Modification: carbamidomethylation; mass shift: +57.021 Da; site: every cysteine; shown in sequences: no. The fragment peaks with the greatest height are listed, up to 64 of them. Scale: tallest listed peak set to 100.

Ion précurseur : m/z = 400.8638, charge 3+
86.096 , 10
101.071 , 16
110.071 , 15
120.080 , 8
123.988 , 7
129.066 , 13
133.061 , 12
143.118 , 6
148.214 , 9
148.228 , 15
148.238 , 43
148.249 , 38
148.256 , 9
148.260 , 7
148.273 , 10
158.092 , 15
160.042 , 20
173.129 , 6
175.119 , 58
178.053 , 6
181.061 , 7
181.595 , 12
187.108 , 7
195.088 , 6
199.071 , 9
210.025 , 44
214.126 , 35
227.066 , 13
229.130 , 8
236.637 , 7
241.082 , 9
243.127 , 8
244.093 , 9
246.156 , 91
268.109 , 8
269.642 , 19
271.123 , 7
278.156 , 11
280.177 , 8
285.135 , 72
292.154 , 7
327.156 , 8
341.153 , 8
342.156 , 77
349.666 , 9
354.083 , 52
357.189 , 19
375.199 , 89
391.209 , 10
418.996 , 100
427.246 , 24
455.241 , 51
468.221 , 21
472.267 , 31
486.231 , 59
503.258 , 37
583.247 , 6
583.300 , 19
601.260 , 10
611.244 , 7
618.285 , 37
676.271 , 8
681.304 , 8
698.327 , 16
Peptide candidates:
1. FHGLQDQEAR (prob. 99%)
Chemical formula: C51H77N17O17 | Calculated monoisotopic mass: 1199.5683 Da | Explained intensity: 55% | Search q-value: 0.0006 | Measured neutral mass: 1199.570 Da
Matched peaks: 86.096: imm(L/I), 101.071: imm(Q), 110.071: imm(H), 120.080: imm(F), 158.092: y1-17, 175.119: y1, 195.088: int HG, 229.130: y2-17, 243.127: y4-18(2+), 244.093: int QD, 246.156: y2, 285.135: b2, 292.154: b5(2+), 341.153: b6-17(2+), 342.156: b3, 349.666: b6(2+), 357.189: y3-18, 375.199: y3, 427.246: a4, 455.241: b4, 486.231: y4-17, 503.258: y4, 583.300: b5, 601.260: y5-17, 618.285: y5, 681.304: b6-17, 698.327: b6

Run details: Protein cleavage by trypsin. Spectra from Orbitrap Eclipse.